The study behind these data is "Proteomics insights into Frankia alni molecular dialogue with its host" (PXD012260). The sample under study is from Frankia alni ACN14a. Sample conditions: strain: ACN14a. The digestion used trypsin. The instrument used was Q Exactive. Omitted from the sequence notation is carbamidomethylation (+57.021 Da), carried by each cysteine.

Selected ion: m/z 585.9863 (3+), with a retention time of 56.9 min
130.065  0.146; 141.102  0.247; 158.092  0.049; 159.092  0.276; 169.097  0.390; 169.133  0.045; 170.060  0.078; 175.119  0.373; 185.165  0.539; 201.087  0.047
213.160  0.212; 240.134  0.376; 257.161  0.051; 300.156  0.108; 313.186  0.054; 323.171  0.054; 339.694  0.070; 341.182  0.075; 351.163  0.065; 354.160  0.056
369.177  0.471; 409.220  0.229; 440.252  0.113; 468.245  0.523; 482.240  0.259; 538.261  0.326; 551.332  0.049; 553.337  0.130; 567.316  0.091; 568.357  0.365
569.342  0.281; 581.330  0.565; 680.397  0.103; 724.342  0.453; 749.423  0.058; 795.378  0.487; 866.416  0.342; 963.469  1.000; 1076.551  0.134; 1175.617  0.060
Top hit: VLPAAEVLPAAWEYAR (99%)
Modifications: none
Theoretical neutral mass: 1754.9356 Da
Bond coverage: 10 of 15
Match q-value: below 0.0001
Protein match: Acyl-CoA hydratase (FRAAL0884, Q0RSB3)
Location: 189-204
Neutral mass: 1754.937 Da
Order taken from the database: V1-L2, P3-E6, Y14-A15
Peaks accounted for: y8 963.469 | b6 581.330 | a2 185.165 | internal PAAEV 468.245 | y6 795.378 | internal PAAE 369.177 | y5 724.342 | internal PA 169.097 | internal PAA 240.134 | y1 175.119 | y7 866.416 | y4 538.261 | imm. W 159.092 | y8^2 482.240 | internal PA-CO 141.102 | y3 409.220 | b2 213.160 | y9 1076.551 | a6 553.337 | internal AEV 300.156 | b7 680.397 | y10 1175.617 | y5-NH3^2 354.160 | y1-NH3 158.092 | internal AE 201.087